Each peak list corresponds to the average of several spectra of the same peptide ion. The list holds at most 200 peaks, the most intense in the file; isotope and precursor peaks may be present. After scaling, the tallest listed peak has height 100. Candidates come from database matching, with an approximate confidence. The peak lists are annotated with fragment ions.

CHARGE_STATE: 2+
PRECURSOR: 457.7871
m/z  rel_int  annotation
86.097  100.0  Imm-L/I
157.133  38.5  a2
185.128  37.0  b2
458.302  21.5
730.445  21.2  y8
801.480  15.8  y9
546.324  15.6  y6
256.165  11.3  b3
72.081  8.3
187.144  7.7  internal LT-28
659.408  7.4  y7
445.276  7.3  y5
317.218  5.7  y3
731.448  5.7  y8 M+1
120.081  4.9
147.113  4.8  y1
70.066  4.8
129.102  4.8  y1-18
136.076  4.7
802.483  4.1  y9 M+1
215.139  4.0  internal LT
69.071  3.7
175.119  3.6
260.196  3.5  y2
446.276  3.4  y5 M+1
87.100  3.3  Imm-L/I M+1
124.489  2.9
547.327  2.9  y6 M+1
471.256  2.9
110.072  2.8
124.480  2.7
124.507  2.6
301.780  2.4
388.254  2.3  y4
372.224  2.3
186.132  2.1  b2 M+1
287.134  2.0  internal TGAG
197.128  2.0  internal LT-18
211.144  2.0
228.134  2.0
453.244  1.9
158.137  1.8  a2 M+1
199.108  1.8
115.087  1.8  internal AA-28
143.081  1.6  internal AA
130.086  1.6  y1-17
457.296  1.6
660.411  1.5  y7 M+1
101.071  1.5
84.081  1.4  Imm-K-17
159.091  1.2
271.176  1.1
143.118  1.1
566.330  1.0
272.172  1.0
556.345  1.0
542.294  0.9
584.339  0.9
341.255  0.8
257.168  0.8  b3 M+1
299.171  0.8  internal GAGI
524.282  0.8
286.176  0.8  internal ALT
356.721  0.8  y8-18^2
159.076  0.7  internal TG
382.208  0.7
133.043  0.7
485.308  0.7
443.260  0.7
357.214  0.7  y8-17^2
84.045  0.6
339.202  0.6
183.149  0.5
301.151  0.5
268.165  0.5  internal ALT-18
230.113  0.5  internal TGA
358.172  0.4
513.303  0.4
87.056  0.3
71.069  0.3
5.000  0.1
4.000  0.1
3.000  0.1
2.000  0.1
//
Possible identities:
#1 IAALTGAGIK (0.99)
Modified residues: none | Cleavages seen: 9 of 9 | Residues the ladder does not order: none

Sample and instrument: organism=Escherichia coli. Fragmented using HCD.